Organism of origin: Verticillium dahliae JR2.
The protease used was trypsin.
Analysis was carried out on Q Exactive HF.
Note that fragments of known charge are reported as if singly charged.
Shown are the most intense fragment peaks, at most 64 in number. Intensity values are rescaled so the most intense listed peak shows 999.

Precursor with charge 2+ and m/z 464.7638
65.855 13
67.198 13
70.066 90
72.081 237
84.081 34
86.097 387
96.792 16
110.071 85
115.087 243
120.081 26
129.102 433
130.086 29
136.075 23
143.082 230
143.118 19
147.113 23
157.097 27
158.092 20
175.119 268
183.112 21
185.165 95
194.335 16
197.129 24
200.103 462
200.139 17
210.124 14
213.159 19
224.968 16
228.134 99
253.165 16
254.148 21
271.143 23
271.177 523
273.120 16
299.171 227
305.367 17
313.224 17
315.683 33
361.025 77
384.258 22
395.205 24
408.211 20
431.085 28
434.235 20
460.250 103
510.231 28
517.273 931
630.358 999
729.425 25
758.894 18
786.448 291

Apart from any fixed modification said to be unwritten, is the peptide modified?
None to report.

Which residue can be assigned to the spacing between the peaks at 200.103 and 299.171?
The spacing comes out at 99.068. That corresponds to valine (V), residue mass 99.068.

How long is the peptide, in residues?
Residues: 10.

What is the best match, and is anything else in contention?
AAGVIGGLDR (firm, 99%)

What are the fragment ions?
y_6: 630.358
y_5: 517.273
a_4: 271.177
b_3: 200.103
GV-CO internal: 129.102
imm L/I: 86.097
y_8: 786.448
y_1: 175.119
a_2: 115.087
imm V: 72.081
b_2: 143.082
b_4: 299.171
y_4: 460.250
AGV internal: 228.134
VI-CO internal: 185.165
y_6^2: 315.683
GV internal: 157.097
y_7: 729.425
y_1-NH3: 158.092
VI internal: 213.159
y_2-NH3: 273.120

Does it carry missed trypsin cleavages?
Missed cleavages: none.

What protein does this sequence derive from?
rRNA 2'-O-methyltransferase fibrillarin (BJF96_g9615, A0A2J8FH27), residues 152 to 161.

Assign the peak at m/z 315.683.
At m/z 315.683 the ion is y_6^2, which denotes the last 6 residues (IGGLDR), charge 2+.

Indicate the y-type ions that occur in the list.
y1, y4, y5, y6, y7 and y8.